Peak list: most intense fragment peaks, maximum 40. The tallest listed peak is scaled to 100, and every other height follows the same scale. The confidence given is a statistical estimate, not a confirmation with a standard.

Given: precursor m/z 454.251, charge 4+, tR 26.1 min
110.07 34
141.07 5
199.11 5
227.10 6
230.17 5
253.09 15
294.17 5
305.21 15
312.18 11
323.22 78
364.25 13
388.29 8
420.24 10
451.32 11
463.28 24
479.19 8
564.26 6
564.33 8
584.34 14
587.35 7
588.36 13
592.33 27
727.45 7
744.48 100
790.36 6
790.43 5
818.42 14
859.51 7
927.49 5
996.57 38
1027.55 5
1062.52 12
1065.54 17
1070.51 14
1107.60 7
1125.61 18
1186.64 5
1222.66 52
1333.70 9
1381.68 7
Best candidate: (tmtpro)-ASEPEHDHRK(tmtpro), probability 99%
Monoisotopic mass: 1812.9728 Da | Explained intensity: 65% | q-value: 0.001 | From protein: Cytochrome c-1 (Cyc1, D3ZFQ8) | Organism: Rattus norvegicus | Precursor neutral mass: 1812.975 Da
Peak labels:
110.07 34 immonium H
141.07 5 ?
199.11 5 int EP-CO
227.10 6 int EP
230.17 5 ?
253.09 15 int HD
294.17 5 int HR
305.21 15 tag ion
312.18 11 ?
323.22 78 ?
364.25 13 ?
388.29 8 ?
420.24 10 ?
451.32 11 y1
463.28 24 b2
479.19 8 int PEHD
564.26 6 ?
564.33 8 a3
584.34 14 ?
587.35 7 ?
588.36 13 ?
592.33 27 b3
727.45 7 y3-NH3
744.48 100 y3
790.36 6 ?
790.43 5 a5
818.42 14 b5
859.51 7 y4
927.49 5 ?
996.57 38 y5
1027.55 5 ?
1062.52 12 ?
1065.54 17 ?
1070.51 14 b7
1107.60 7 y6-H2O
1125.61 18 y6
1186.64 5 ?
1222.66 52 y7
1333.70 9 y8-H2O
1381.68 7 ?

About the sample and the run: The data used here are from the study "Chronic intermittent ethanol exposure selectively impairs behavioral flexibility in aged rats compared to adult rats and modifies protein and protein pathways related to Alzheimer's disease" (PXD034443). Species: Rattus norvegicus. Conditions of this sample: material: hippocampus; time: aged (70 weeks old at start); tmt mix: ethanol gavage and water gavage rats; fraction: 11. Digest: trypsin. Acquisition was done on Q Exactive HF.